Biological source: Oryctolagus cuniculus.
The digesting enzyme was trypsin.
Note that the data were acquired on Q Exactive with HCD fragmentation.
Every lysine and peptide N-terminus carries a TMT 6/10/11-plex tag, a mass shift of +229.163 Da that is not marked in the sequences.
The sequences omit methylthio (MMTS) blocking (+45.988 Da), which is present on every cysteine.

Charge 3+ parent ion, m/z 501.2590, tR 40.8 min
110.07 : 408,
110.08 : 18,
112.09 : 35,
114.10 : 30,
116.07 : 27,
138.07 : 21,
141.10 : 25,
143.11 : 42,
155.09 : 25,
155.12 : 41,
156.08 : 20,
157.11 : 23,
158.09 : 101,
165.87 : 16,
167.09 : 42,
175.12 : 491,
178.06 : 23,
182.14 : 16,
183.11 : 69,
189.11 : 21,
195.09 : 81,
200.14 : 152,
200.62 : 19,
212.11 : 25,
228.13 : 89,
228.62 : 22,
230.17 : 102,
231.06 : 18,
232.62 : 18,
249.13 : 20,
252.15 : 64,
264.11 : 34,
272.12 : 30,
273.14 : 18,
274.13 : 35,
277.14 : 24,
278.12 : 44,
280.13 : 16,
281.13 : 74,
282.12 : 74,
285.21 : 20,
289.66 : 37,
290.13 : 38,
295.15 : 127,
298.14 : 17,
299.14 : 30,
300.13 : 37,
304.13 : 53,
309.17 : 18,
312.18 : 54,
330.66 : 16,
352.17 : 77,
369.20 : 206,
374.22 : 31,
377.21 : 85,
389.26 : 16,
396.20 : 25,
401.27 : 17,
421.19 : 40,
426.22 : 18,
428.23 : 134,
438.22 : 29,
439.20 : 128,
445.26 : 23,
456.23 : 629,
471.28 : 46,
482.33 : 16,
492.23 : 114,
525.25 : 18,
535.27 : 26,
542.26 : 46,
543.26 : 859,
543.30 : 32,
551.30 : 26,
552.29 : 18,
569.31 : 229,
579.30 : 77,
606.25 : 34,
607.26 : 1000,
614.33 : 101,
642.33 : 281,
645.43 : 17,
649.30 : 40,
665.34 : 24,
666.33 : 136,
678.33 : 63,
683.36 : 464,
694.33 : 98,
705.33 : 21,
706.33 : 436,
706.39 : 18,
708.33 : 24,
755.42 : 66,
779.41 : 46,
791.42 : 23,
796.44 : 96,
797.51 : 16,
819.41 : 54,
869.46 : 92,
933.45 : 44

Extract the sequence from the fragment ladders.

From precursor m/z 501.2590 and charge 3+, the neutral mass comes to 1500.755 Da.

Start at 19.018 (water plus a proton) and follow the y series from the C-terminus:
y1 175.12: +156.10 = R
y2 312.18: +137.06 = H
y3 369.20: +57.02 = G
y4 456.23: +87.03 = S
y5 569.31: +113.08 = L/I
y6 683.36: +114.05 = N
y7 796.44: +113.08 = L/I
Final y -> MH+: 705.32 = an unassigned stretch

b series from the N-terminal end, starting value H+ (1.007):
b1 377.21: +376.20 = M(+15.99) with the terminal +229.16
b2 492.23: +115.02 = D
b3 607.26: +115.03 = D
b4 706.33: +99.07 = V
b5 819.41: +113.08 = L/I
b6 933.45: +114.04 = N

Peptide matched to the spectrum: M[Oxidation]DDVINISGHR, computed mass 1500.756 Da. The ladders do not distinguish L from I.

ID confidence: almost certain
Marked peaks: 110.07 -> imm(H); 112.09 -> imm(R-NH3); 157.11 -> y1-H2O; 158.09 -> y1-NH3; 167.09 -> int GH-CO; 175.12 -> y1; 195.09 -> int GH; 200.14 -> int IN-CO; 228.13 -> int IN; 228.62 -> y4++; 230.17 -> whole tag; 231.06 -> int DD; 264.11 -> int SGH-H2O; 282.12 -> int SGH; 295.15 -> y2-NH3; 312.18 -> y2; 352.17 -> y3-NH3; 369.20 -> y3; 377.21 -> b1; 428.23 -> b2-CH4SO; 438.22 -> y4-H2O; 439.20 -> y4-NH3; 456.23 -> y4; 492.23 -> b2; 543.26 -> b3-CH4SO; 551.30 -> y5-H2O; 552.29 -> y5-NH3; 569.31 -> y5; 607.26 -> b3; 642.33 -> b4-CH4SO; 665.34 -> y6-H2O; 666.33 -> y6-NH3; 678.33 -> a4; 683.36 -> y6; 706.33 -> b4; 755.42 -> b5-CH4SO; 779.41 -> y7-NH3; 791.42 -> a5; 796.44 -> y7; 819.41 -> b5; 869.46 -> b6-CH4SO; 933.45 -> b6